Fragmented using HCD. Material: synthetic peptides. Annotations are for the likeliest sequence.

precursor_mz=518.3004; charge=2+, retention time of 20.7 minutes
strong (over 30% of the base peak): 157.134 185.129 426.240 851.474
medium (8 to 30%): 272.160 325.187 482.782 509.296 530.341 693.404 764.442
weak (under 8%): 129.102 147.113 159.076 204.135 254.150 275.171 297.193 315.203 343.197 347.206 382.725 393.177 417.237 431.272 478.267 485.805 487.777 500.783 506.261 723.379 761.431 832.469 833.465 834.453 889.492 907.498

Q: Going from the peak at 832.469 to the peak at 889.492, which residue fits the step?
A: The step is 57.023; glycine (G) has residue mass 57.021 and matches it.

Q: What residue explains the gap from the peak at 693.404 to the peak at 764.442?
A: Gap 71.038: alanine (A), residue mass 71.037.

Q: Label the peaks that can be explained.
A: 129.102 -> y_1-H2O, 147.113 -> y_1, 157.134 -> a_2, 159.076 -> internal SA, 185.129 -> b_2, 204.135 -> y_2, 254.150 -> b_3-H2O, 272.160 -> b_3, 275.171 -> y_3, 315.203 -> a_4, 325.187 -> b_4-H2O, 343.197 -> b_4, 347.206 -> y_6++, 382.725 -> y_7++, 417.237 -> y_8-H2O++, 426.240 -> y_8++, 431.272 -> y_4, 478.267 -> a_5, 482.782 -> y_9++, 506.261 -> b_5, 509.296 -> prec-H2O++, 530.341 -> y_5, 693.404 -> y_6, 761.431 -> b_7, 764.442 -> y_7, 832.469 -> b_8, 833.465 -> y_8-H2O, 834.453 -> y_8-NH3, 851.474 -> y_8, 889.492 -> b_9

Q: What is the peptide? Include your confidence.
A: AISAYVRAGK (prob. 99%)